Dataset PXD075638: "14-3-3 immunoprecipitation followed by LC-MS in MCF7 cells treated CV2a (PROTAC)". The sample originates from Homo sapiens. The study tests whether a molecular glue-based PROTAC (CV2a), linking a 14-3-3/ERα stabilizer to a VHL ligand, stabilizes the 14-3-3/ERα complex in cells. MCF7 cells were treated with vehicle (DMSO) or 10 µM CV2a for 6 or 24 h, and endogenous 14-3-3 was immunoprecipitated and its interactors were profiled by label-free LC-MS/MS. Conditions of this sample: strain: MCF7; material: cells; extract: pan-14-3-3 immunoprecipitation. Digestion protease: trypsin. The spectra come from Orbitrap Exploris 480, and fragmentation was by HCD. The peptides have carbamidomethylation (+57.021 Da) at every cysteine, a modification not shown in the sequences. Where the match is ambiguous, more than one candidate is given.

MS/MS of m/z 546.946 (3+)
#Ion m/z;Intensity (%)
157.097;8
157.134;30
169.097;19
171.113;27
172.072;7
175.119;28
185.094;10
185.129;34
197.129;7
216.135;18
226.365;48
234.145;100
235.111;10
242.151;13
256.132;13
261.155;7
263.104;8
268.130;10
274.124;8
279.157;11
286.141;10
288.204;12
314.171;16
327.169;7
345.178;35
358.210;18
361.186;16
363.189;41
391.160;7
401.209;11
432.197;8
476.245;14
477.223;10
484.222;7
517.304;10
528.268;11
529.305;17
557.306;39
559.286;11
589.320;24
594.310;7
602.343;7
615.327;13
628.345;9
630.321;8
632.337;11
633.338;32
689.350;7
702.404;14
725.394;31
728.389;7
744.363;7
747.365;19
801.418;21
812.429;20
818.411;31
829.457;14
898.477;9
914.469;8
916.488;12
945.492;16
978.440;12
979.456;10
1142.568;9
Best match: GIAPASPMLGNASNPNK 0.90
Explained intensity: 10%
Cleavages seen: 9 of 16
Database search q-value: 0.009
Protein's organism: Homo sapiens
What each peak is:
ion	m/z
b2	171.113
y3	358.210
b3	242.151
y5	559.286
y11	1142.568
y9	914.469
y6	630.321
y7	744.363
y2	261.155
Further peaks fit a co-eluting peptide: RIDFTPVSPAPSPTR/3 at m/z 547.63, with y1 175.119, y5 557.306, y6 628.345, b5 633.338, y7 725.394, y8 812.429, b7 829.457, b8 916.488